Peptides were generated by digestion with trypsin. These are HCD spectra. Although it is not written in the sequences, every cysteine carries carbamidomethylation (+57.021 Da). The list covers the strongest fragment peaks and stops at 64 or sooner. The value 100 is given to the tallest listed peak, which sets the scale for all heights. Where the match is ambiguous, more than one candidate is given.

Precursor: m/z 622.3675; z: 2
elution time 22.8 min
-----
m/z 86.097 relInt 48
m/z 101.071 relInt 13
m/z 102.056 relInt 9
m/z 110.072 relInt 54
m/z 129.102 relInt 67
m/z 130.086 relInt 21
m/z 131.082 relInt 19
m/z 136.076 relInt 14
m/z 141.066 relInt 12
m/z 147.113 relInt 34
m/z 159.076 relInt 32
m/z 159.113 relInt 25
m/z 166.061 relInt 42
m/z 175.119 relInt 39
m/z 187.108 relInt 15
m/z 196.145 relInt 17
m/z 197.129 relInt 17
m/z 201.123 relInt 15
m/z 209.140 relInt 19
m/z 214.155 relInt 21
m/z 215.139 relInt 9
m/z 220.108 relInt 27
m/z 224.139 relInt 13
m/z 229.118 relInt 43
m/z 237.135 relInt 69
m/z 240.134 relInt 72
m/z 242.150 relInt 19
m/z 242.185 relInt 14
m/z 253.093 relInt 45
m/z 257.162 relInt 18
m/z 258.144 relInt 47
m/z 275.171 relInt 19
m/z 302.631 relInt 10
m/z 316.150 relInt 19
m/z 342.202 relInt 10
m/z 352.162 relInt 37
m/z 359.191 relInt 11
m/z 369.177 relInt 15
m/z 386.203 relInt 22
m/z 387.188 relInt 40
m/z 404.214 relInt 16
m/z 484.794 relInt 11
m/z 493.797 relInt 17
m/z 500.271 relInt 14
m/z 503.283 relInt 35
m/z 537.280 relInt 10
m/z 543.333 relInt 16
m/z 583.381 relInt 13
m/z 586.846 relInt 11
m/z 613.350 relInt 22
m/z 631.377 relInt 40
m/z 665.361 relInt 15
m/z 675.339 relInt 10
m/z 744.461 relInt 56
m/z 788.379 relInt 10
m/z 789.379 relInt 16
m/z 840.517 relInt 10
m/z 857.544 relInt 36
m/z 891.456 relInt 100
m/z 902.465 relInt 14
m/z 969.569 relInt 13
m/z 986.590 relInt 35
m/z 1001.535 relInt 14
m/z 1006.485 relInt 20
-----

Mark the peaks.
147.113 is y1, 275.171 is y2, 404.214 is y3, 503.283 is y4, 631.377 is y5, 744.461 is y6, 857.544 is y7, 986.590 is y8, 493.797 is y8 2+, 543.333 is y9 2+, 586.846 is y10 2+, 159.076 is b2, 258.144 is b3, 387.188 is b4, 500.271 is b5, 613.350 is b6, 840.517 is b8, 969.569 is b9, 129.102 is y1-H2O, 130.086 is y1-NH3, 257.162 is y2-H2O, 386.203 is y3-H2O, 484.794 is y8-H2O 2+, 141.066 is b2-H2O, 240.134 is b3-H2O, 369.177 is b4-H2O, 131.082 is a2, 359.191 is a4, 159.113 is SV-CO internal, 187.108 is SV internal, 201.123 is VE-CO internal, 229.118 is VE internal, 242.185 is LK internal, 316.150 is SVE internal, 342.202 is VEI internal, 86.097 is immonium L/I, 101.071 is immonium Q, 102.056 is immonium E

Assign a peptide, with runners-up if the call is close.
ASVEILKVEQK (confident)
Another precursor seems to contribute: VHDPEFLTER, charge 2, m/z 621.81; its peaks: 175.119 is y1, 237.135 is b2, 352.162 is b3, 665.361 is y5, 891.456 is y7, 1006.485 is y8